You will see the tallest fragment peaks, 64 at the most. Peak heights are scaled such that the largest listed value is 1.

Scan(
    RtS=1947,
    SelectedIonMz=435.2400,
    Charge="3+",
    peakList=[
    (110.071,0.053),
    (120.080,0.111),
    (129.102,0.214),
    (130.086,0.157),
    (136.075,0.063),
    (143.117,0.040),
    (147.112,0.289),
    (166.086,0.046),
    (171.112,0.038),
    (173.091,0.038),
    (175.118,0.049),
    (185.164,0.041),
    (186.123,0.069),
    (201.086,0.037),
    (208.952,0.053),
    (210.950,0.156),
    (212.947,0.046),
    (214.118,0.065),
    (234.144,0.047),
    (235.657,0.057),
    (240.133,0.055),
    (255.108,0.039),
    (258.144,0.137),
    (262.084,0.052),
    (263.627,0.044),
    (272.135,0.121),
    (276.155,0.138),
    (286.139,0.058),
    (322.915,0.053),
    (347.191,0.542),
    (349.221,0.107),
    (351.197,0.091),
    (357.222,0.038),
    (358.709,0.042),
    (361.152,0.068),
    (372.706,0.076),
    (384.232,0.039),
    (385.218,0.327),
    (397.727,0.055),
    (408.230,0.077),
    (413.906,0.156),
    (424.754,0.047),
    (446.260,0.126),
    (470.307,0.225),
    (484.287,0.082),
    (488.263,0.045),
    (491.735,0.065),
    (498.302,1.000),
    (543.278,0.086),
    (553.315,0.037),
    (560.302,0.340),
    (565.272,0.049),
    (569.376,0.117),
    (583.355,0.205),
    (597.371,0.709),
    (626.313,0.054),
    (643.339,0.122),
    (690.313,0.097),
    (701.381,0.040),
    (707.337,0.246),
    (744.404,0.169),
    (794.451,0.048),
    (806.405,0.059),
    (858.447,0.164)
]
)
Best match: DRLIVM(ox)NVAEK (confidence 0.99)
Mods: oxidation on M6
Molecular formula: C55H98N16O18S
Calculated mass: 1302.6966 Da
Mass error: +1.2 ppm
Matched intensity: 76%
Bonds covered: 9 of 10
Protein match: Interleukin-1 receptor type 1 (IL1R1, P14778)
Position in protein: 179-189
Neutral mass: 1302.698 Da
Order not shown by the fragments: D1-R2
Peak labels:
ion	m/z
b(4)	498.302
b(5)	597.371
y(3)	347.191
y(5)	560.302
b(3)	385.218
y(1)	147.112
y(6)	707.337
a(4)	470.307
y(1)-H2O	129.102
b(6)	744.404
b(7)	858.447
y(1)-NH3	130.086
parent-CH4SO+++	413.906
y(2)	276.155
y(2)-H2O	258.144
y(4)	446.260
y(6)-CH4SO	643.339
b(2)	272.135
a(5)	569.376
y(6)-NH3	690.313
y(5)-NH3	543.278
b(6)++	372.706
internal NV-CO	186.123
internal VM(ox)N	361.152
internal NV	214.118
y(7)	806.405
internal M(ox)N	262.084
b(7)-CH4SO	794.451
internal VA-CO	143.117
b(2)-NH3	255.108
internal VA	171.112
internal AE-CO	173.091
a(3)	357.222
internal AE	201.086

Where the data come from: The material is from Homo sapiens. Proteolytic enzyme: trypsin. Fragmentation: HCD.